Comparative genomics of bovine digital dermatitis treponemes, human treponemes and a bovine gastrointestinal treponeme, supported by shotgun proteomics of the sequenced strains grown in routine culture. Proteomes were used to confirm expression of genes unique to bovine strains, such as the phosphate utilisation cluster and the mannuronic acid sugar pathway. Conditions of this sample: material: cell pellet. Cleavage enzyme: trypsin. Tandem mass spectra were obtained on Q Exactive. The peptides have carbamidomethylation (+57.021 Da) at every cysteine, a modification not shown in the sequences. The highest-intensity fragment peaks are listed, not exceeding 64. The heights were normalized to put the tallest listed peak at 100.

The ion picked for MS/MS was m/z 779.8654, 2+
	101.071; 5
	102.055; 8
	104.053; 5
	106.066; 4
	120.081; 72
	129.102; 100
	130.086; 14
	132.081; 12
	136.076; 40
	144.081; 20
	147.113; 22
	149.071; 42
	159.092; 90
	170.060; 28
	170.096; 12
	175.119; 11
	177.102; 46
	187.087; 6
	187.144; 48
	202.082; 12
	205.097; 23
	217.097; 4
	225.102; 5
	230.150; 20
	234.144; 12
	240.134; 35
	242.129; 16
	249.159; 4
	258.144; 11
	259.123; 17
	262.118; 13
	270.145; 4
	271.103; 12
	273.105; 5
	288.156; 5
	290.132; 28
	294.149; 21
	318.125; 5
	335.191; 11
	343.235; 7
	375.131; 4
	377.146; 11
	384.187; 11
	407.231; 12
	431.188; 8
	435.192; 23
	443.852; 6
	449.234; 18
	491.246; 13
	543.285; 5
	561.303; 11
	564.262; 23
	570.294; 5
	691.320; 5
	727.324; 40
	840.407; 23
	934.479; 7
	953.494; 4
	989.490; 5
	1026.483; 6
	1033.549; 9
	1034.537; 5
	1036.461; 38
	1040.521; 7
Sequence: WMNSSLIYDNTSK
P(correct): 99%
Alternatives: none found
Formula: C68H103N17O23S | Bond coverage: 10 of 12 | Neutral mass: 1557.716 Da | Order not shown by the fragments: W1-M2, N3-S4
Fragment matches:
mz,ion
104.05,Imm-M
129.10,y1-H2O+
130.09,y1-NH3+
136.08,Imm-Y
147.11,y1+
159.09,Imm-W
234.14,y2+
270.15,int(SSL-H2O)
288.16,int(SSL)
290.13,a2+
318.13,b2+
335.19,y3+
449.23,y4+
564.26,y5+
727.32,y6+
840.41,y7+
953.49,y8+
1040.52,y9+
Probably co-isolated: GFEKVEDALYLM[+15.9949]K, charge 2, m/z 779.90; its peaks: b2+ 205.10, y2+ 294.15, y3+ 407.23, b5+ 561.30, y4+ 570.29, b9+ 989.49